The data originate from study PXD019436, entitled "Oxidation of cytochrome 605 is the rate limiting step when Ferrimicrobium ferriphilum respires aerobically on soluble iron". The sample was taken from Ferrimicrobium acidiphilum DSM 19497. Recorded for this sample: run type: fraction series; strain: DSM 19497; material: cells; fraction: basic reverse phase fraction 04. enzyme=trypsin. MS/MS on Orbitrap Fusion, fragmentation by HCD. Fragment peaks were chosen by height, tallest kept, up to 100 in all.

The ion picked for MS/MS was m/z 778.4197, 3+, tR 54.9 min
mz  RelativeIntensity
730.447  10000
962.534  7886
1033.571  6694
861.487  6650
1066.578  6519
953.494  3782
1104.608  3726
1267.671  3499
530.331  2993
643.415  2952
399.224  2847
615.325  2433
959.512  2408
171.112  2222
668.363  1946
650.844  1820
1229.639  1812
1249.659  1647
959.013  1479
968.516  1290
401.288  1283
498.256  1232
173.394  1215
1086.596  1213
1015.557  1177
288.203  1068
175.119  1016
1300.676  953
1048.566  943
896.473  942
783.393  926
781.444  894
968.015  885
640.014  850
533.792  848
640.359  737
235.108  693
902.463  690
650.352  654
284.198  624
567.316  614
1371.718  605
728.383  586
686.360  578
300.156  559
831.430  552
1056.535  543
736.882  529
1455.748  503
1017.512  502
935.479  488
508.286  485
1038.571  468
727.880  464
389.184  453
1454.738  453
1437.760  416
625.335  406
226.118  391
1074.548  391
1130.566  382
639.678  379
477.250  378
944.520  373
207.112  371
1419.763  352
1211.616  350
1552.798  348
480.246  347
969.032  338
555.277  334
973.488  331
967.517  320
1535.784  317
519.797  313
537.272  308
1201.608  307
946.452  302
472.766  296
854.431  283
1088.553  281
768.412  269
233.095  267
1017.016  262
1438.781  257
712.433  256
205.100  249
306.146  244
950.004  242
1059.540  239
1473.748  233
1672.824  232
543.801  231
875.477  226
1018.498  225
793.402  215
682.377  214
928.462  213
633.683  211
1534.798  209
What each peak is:
ion	m/z
b2+	171.112
y1+	175.119
internal TM-CO	205.100
internal YA-CO	207.112
internal TM	233.095
internal YA	235.108
b3+	284.198
y2+	288.203
internal ALD	300.156
internal YAA	306.146
b4+	399.224
y3+	401.288
y8-H2O++	472.766
internal PATLD	498.256
y9-H2O++	508.286
y4+	530.331
y10-H2O++	543.801
internal PATLDG	555.277
b6+	567.316
y11-H2O++	625.335
y5+	643.415
b7-H2O+	650.352
b7+	668.363
y6-H2O+	712.433
y6+	730.447
b8+	781.444
y7+	861.487
b9+	896.473
b10-H2O+	935.479
y8-H2O+	944.520
b10+	953.494
y18-H2O++	959.013
y18-NH3++	959.512
y8+	962.534
y18++	968.015
y18++ isotope	968.516
y9-H2O+	1015.557
y19-NH3++	1017.016
y19-NH3++ isotope	1017.512
y9+	1033.571
b11-H2O+	1048.566
b11+	1066.578
y10-H2O+	1086.596
y10+	1104.608
b12+	1229.639
y11-H2O+	1249.659
y11+	1267.671
b13+	1300.676
b14+	1371.718
y13-H2O+	1419.763
y14-H2O+	1534.798
y14-NH3+	1535.784
y14+	1552.798
b17-H2O+	1672.824
Peptide call: VALDPATLDGIYAATMSIELLR
Confidence: confident
Mods: none | Chemical formula: C104H173N25O33S | Precursor error: +1.0 ppm | Share of listed intensity explained: 80% | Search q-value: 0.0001 | Taxon: Ferrimicrobium acidiphilum | Observed mass: 2332.237 Da | Order taken from the database: V1-A2, P5-A6